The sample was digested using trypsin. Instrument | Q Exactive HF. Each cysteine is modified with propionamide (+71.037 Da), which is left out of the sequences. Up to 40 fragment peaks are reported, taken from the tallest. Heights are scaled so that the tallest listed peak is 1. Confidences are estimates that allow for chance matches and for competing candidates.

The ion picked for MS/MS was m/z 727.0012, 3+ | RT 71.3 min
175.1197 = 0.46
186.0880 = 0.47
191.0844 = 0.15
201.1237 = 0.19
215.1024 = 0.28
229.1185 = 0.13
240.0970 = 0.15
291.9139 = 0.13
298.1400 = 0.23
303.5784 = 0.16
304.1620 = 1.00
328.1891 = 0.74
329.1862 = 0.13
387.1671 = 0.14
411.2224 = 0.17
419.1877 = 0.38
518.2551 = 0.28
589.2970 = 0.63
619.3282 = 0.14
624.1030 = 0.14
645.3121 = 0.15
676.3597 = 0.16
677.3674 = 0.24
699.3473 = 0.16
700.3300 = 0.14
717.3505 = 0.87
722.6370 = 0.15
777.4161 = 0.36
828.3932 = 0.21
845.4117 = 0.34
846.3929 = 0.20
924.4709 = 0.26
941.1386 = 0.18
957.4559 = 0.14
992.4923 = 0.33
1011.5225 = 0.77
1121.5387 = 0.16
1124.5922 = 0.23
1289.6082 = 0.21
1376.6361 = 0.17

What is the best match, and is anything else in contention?
GQLGNWM[Oxidation]SPAEFQQAVDER, 99%

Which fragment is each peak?
- y2, 304.16
- y6, 717.35
- y5, 589.30
- b2, 186.09
- y1, 175.12
- y3, 419.19
- y7, 845.41
- y8, 992.49
- y4, 518.26
- internal PAE, 298.14
- y11, 1289.61
- y7-NH3, 828.39
- y14-H2O++, 846.39
- y12, 1376.64
- y6-H2O, 699.35
- y9, 1121.54
- y11++, 645.31
- y6-NH3, 700.33
Further peaks fit a co-eluting peptide: VDLLSFTGSTQVGK (2+, m/z 726.39): b2 215.10, b3 328.19, y7 676.36, y8 777.42, y11 1124.59